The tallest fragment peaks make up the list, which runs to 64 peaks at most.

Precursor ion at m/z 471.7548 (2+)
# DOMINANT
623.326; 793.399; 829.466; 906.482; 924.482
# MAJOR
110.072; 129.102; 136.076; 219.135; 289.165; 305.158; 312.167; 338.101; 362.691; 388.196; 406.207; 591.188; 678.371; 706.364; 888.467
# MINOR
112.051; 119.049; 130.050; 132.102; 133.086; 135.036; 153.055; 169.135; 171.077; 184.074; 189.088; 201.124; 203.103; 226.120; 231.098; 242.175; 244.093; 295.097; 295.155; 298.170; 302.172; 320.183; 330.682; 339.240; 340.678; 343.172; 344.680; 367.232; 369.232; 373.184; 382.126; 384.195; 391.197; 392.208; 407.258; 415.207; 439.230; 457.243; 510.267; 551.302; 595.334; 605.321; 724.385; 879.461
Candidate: ESRIHTSL (very high, 99%)
Modifications: none; Elemental formula: C39H67N13O14; Error: +2.1 ppm; Cleavages seen: 5 of 7; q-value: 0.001; Observed mass: 941.495 Da; Residues whose order the peaks leave open: E1-R3
Marked peaks: 110.072 = imm H, 132.102 = y1, 189.088 = a2, 201.124 = y2-H2O, 219.135 = y2, 302.172 = y3-H2O, 312.167 = b5++, 320.183 = y3, 362.691 = b6++, 373.184 = b3, 406.207 = b7++, 439.230 = y4-H2O, 457.243 = y4, 595.334 = a5, 605.321 = b5-H2O, 623.326 = b5, 706.364 = b6-H2O, 793.399 = b7-H2O

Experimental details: Species: Homo sapiens. Sample conditions: material: primary tumor tissue (colon); clinical group: colorectal signet ring cell carcinoma; extract: HLA class I peptides (W6/32 immunoprecipitation). Which protease was used? None; the peptides were measured undigested. The peptides were measured on Orbitrap Ascend.